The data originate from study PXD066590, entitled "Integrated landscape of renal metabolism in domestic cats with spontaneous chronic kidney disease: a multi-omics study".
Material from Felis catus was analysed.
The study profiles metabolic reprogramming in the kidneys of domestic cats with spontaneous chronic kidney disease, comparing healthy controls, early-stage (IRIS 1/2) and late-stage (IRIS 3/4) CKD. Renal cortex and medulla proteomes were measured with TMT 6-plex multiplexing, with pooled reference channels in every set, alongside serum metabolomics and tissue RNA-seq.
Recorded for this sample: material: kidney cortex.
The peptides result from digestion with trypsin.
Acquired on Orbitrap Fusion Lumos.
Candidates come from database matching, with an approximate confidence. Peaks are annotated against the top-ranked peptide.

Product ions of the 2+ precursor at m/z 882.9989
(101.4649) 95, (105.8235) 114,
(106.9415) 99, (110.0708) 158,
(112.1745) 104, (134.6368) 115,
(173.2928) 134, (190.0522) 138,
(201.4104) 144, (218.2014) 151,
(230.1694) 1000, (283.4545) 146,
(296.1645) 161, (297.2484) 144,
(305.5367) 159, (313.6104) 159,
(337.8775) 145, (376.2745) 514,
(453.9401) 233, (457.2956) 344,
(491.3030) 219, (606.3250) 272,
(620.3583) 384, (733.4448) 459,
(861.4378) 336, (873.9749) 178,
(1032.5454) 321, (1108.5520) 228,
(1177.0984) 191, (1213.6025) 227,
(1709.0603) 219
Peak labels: 376.2745 (y1 +K(+229.16)), 491.3030 (y2 +D), 606.3250 (y3 +D), 1032.5454 (y7), 457.2956 (b2 +(+229.16)-QV), 620.3583 (b3 +Y), 733.4448 (b4 +I), 873.9749 (p-H2O++), 230.1694 (cleaved tag)
Peptide call: (+229.16)-QVYIQLANDDK(+229.16) - 99%
Monoisotopic mass: 1763.9823 Da; Explained intensity: 51%; Bond coverage: 6 of 10; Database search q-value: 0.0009; Protein match: Transcription factor A, mitochondrial (TFAM, A0ABI7ZCS7); Position in protein: 239-249; Neutral mass: 1763.983 Da